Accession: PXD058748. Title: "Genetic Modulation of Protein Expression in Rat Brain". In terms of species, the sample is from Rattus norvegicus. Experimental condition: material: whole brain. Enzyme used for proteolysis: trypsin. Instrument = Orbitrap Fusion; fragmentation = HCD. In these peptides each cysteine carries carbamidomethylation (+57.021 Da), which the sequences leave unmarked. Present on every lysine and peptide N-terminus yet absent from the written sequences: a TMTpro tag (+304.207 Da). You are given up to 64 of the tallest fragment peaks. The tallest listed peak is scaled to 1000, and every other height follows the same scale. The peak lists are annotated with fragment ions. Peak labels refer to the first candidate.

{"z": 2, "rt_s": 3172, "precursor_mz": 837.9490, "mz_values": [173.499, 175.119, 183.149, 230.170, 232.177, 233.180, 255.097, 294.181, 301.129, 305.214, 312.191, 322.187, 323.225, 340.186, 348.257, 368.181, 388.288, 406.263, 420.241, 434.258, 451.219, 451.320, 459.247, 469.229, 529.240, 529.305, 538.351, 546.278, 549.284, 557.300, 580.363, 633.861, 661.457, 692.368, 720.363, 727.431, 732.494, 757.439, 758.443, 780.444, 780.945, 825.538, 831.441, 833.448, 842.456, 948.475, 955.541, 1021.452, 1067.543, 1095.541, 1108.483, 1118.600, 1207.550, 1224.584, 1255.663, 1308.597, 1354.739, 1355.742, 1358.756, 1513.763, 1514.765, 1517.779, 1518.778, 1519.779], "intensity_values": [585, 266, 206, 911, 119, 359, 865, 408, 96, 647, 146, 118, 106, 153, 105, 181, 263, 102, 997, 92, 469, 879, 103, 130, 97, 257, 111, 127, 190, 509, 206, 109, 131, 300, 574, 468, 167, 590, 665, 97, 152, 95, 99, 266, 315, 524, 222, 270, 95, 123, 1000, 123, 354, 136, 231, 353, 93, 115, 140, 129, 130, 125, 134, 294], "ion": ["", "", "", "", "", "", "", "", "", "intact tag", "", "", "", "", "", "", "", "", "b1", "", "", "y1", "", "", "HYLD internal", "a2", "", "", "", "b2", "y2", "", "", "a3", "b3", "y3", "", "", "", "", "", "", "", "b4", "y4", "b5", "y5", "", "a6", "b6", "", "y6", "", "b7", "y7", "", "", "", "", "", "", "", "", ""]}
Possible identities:
1. DHYLDFEK (99%)
Modifications: only the fixed ones
Elemental formula: C65[13C]14H117N13[15N]4O22
Calculated monoisotopic mass: 1673.8910 Da
Precursor error: -4.5 ppm
Explained intensity: 38%
Bonds covered: 7 of 7
Protein match: Pleckstrin and Sec7 domain containing 3 (Psd3, A0A8I5Y8H6)
Protein positions: 1219-1226
Protein's organism: Rattus norvegicus
Neutral mass: 1673.883 Da
Stretches of unproven order: none